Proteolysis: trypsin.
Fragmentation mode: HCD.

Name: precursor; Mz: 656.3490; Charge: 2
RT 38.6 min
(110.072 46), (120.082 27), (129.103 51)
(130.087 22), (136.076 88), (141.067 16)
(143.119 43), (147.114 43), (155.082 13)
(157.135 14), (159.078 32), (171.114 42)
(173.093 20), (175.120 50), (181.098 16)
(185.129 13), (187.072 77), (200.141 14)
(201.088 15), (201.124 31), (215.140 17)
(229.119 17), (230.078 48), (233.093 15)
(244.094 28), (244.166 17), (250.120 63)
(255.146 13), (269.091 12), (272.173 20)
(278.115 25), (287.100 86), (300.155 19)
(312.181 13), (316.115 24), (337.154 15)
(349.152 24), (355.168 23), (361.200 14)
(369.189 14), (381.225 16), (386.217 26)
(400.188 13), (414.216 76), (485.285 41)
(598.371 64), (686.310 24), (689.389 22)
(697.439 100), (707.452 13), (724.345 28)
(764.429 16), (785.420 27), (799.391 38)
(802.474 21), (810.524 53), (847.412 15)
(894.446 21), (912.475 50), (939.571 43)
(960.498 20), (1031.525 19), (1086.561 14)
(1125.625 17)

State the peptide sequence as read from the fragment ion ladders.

A precursor at m/z 656.3490 with charge 2+ means a neutral mass of 1310.683 Da.

y series, C-terminal end first, starting from the mass of water plus a proton (19.018):
y1 175.120: +156.102 = R
y2 272.173: +97.053 = P
y3 386.217: +114.044 = N
y4 485.285: +99.068 = V
y5 598.371: +113.086 = L/I
y6 697.439: +99.068 = V
y7 810.524: +113.085 = L/I
y8 939.571: +129.047 = E
y10 1125.625: +186.054 = a gap consistent with A + D, or E + G
From the last y ion up to MH+: 186.07 = a gap consistent with W, or A + D, or E + G

b ions: N-terminus first, starting mass one proton (1.007):
b 187.072: +186.065 = a gap consistent with W, or A + D, or E + G
b 244.094: +57.022 = G

Across the two ladders, b 244.094 to the complement of y 939.571: 129.03 = E

These steps get as far as [186.065]GEELVLVNPR, leaving the gaps open. Leu and Ile weigh the same, so both are written L.

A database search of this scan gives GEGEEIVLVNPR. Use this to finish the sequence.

- GE: calculated 186.064, observed 186.065
Calculated mass 1310.683 Da; observed 1310.683 Da.

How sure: 99%
Peak labels: 175.120 -> y1; 272.173 -> y2; 386.217 -> y3; 485.285 -> y4; 598.371 -> y5; 697.439 -> y6; 810.524 -> y7; 939.571 -> y8; 1125.625 -> y10; 187.072 -> b2; 244.094 -> b3; 255.146 -> y2-NH3; 369.189 -> y3-NH3; 159.078 -> a2; 316.115 -> internal EGE